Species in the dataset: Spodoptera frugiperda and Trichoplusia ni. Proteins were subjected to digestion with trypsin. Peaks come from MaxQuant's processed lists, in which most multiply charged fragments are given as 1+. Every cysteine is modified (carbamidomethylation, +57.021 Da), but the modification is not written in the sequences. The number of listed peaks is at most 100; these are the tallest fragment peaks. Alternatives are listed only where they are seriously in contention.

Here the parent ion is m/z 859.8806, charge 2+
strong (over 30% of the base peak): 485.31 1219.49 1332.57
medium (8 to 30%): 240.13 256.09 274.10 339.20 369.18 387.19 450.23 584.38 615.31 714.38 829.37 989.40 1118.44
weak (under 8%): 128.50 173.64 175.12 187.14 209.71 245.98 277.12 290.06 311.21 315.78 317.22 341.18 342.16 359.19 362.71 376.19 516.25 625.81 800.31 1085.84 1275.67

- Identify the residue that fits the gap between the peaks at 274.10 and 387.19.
  Measured gap 113.09 versus residue mass 113.08: a match to leucine or isoleucine (L/I).

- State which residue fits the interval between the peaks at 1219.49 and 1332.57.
  Measured gap 113.08 versus residue mass 113.08: a match to leucine or isoleucine (L/I).

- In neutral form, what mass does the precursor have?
  Using (m/z − 1.00728) × 2, the mass is 1717.747 Da.

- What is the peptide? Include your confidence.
  * GDTLITECTYDSTSR (0.99)

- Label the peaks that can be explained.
  175.12 y1 +R, 450.23 y4 +STS, 829.37 y7 +TYD, 989.40 y8 +C, 1118.44 y9 +E, 1219.49 y10 +T, 1332.57 y11 +I, 274.10 b3 +GDT, 387.19 b4 +L, 256.09 b3-H2O, 369.18 b4-H2O, 359.19 a4

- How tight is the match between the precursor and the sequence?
  The m/z calculates to 859.8805, so the error is +0.1 ppm.

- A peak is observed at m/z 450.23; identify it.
  The identity of the m/z 450.23 peak is y4: the last 4 residues (STSR), charge 1+.

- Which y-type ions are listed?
  y1, y4, y7, y8, y9, y10 and y11.

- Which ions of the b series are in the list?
  b3 and b4.